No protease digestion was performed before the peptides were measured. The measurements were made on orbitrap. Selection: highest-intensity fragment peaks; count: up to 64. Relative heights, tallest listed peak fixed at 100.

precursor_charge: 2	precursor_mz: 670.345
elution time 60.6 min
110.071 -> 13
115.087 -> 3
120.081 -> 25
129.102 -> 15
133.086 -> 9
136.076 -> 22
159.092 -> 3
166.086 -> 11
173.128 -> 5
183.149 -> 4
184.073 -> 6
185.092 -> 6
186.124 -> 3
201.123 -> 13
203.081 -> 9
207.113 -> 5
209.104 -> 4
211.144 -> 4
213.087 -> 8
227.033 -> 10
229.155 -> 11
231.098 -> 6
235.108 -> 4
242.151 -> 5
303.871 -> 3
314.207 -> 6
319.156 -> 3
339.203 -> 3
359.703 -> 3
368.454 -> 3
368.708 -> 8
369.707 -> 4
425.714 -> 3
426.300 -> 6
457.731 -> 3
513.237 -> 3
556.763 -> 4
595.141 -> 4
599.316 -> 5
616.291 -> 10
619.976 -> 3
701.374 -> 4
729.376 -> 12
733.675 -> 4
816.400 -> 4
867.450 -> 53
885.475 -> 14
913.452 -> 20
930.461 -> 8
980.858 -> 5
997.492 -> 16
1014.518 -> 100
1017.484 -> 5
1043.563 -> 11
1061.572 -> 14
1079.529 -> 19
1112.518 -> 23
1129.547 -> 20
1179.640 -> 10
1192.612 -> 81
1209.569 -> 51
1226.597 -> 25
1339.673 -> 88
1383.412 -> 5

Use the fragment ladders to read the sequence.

The precursor has m/z 670.345 and charge 2+, which gives a neutral mass of 1338.675 Da.

With water plus a proton (19.018) as the starting point, the y ladder from the C-terminus reads:
y1 166.086: +147.068 = F
y? 616.291: +450.205 = a gap of unknown composition
y? 729.376: +113.085 = L/I
y? 885.475: +156.099 = R
y? 1014.518: +129.043 = E
y? 1129.547: +115.029 = D
y? 1226.597: +97.050 = P
From the end of the y ladder to the whole peptide (MH+): 113.09 = L/I

b series, read from the N-terminus, beginning at a proton (1.007):
b2 211.144: +210.137 = a gap consistent with L/I + P
b? 1043.563: +832.419 = a gap of unknown composition
From the final b ion to the full peptide (MH+, water subtracted): 278.11 = a gap consistent with D + Y, or F + M

From b 1043.563, y 616.291 and the neutral mass: 319.16 = a gap consistent with R + Y
From b 1043.563, y 166.086 and the neutral mass: 131.04 = M

Combined: LPDERL[319.16]MF. These steps give only the mass of each gap. Leu and Ile weigh the same, so both are written L.

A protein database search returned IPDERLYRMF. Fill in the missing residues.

319.16 = YR (calculated 319.164)
Peptide mass: 1338.675 Da (calculated).

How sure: 99%
Peak labels:
120.081	immonium F
136.076	immonium Y
166.086	y1
183.149	a2
185.092	internal-PD-CO
211.144	b2
213.087	internal-PD
556.763	y8-NH3²⁺
616.291	y4
729.376	y5
885.475	y6
997.492	y7-NH3
1014.518	y7
1043.563	b8
1112.518	y8-NH3
1129.547	y8
1209.569	y9-NH3
1226.597	y9
1339.673	prec